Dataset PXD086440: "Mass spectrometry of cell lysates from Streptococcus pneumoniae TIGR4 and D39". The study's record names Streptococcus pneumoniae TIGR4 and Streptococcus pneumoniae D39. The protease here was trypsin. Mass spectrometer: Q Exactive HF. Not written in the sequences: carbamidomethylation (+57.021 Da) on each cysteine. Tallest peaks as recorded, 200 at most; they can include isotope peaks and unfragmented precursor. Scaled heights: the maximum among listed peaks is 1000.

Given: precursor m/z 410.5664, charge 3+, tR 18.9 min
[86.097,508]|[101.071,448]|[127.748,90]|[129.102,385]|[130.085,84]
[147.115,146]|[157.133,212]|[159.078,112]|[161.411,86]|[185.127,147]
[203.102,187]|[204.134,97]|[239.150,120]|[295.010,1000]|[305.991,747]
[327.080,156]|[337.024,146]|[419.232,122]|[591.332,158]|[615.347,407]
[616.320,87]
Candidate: LASSQKPVNTGK, 90%
Modifications: none
Molecular formula: C52H92N16O18
Calculated mass: 1228.6776 Da
Explained intensity: 47%
Bond coverage: 5 of 11
Species: Streptococcus pneumoniae
Residues whose order the peaks leave open: L1-A2, S3-K6, P7-V8, N9-T10
Ion assignments: y1 147.115, y2 204.134, y4 419.232, b2 185.127, b6 615.347, y1-H2O 129.102, y1-NH3 130.085, a2 157.133, imm. L/I 86.097, imm. Q 101.071